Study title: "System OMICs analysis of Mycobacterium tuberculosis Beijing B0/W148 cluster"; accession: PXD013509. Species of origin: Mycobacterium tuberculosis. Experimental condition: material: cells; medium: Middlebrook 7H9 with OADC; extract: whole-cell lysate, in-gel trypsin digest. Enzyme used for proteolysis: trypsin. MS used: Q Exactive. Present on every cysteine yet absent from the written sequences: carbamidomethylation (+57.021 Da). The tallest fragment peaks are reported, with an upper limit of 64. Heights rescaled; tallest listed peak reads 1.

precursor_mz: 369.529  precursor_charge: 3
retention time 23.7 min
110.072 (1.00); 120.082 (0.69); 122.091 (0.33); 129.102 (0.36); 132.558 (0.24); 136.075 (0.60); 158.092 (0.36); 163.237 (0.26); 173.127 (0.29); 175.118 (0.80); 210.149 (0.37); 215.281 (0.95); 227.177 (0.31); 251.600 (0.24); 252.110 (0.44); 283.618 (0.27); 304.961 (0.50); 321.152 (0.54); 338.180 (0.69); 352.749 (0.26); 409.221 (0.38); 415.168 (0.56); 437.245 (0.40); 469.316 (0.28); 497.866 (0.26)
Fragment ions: imm(H) = 110.072, imm(Y) = 136.075, y1-NH3 = 158.092, y1 = 175.118, b2 = 252.110, y2-NH3 = 321.152, y2 = 338.180, b3 = 415.168, y3 = 437.245
Proposed sequence: NHYLAAVYR, probability 0.98
Chemical formula: C51H75N15O13
Theoretical neutral mass: 1105.5669 Da
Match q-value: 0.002
From protein: Probable molybdenum cofactor guanylyltransferase (mobA, P9WJQ9)
Residues: 138-146
Species: Mycobacterium tuberculosis
Precursor neutral mass: 1105.565 Da